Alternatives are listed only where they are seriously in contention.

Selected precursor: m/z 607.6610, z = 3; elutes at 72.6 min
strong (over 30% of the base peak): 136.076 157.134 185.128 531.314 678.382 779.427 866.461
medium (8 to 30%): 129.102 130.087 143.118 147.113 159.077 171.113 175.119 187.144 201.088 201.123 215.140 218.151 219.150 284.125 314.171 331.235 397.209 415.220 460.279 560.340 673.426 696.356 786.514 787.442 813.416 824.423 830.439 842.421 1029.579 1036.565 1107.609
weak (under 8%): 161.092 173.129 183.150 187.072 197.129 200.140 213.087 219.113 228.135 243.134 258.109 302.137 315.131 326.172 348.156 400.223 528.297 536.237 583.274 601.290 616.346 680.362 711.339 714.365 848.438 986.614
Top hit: IAETLN[+0.9840]AAGISTFAELAK
Certainty: 0.95
Chemical formula: C81H133N19O28
Calculated monoisotopic mass: 1819.9567 Da
Matched intensity: 75%
Bonds covered: 15 of 17
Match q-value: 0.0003
Order not shown by the fragments: I1-A2, N6-A7
Peak identities:
147.11 y1
218.15 y2
331.24 y3
460.28 y4
531.31 y5
678.38 y6
779.43 y7
866.46 y8
1036.57 y10
1107.61 y11
185.13 b2
314.17 b3
415.22 b4
528.30 b5
714.37 b7
842.42 b9
129.10 y1-H2O
130.09 y1-NH3
200.14 y2-H2O
201.12 y2-NH3
848.44 y8-H2O
397.21 b4-H2O
696.36 b7-H2O
824.42 b9-H2O
157.13 a2
143.12 int GI-CO
159.08 int N[+0.9840]A-CO
171.11 int GI
187.07 int N[+0.9840]A
187.14 int TL-CO
197.13 int TL-H2O
201.09 int AE
215.14 int TL
219.11 int FA
243.13 int EL
258.11 int N[+0.9840]AA
284.13 int AET-H2O
302.14 int AET
315.13 int N[+0.9840]AAG
348.16 int FAE

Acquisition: Origin (species): Maribacter sp. MAR_2009_72. Recorded for this sample: strain: MAR_2009_72 (DSM 29384); material: cells; medium: HaHa_100V with 0.3 g/L casamino acids; treatment: galactose; dose: 2 g/L; time: harvest at OD600 0.25. Peptides were produced with trypsin as the protease. Which instrument and fragmentation? Q Exactive HF and HCD.